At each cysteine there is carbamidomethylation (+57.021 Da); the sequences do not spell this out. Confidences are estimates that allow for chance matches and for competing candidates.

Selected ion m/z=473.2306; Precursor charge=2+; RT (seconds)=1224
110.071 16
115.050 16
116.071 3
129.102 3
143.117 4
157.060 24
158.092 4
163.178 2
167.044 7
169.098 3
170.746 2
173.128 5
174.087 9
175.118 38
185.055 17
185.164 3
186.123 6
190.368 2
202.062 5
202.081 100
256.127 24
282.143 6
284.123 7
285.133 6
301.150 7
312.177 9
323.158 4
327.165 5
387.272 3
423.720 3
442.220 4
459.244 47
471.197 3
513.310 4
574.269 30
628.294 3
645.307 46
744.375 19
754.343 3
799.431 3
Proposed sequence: SNVADFHR - almost certain, 99%
Mods: none
Chemical formula: C40H60N14O13
Monoisotopic mass: 944.4464 Da
Precursor mass error: +0.2 ppm
Cleavages seen: 6 of 7
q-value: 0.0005
Neutral mass: 944.447 Da
Residues whose order the peaks leave open: S1-N2
Interpreted peaks: [(202.081, "b2"), (459.244, "y3"), (645.307, "y5"), (175.118, "y1"), (574.269, "y4"), (744.375, "y6"), (185.055, "b2-17"), (110.071, "immonium H"), (312.177, "y2"), (174.087, "a2"), (301.150, "b3"), (284.123, "b3-17"), (285.133, "internal FH"), (323.158, "y5(2+)"), (158.092, "y1-17"), (442.220, "y3-17"), (471.197, "internal ADFH")]

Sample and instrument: The peptides come from proteins digested with trypsin. Instrument used: Q Exactive. Fragmentation used: HCD.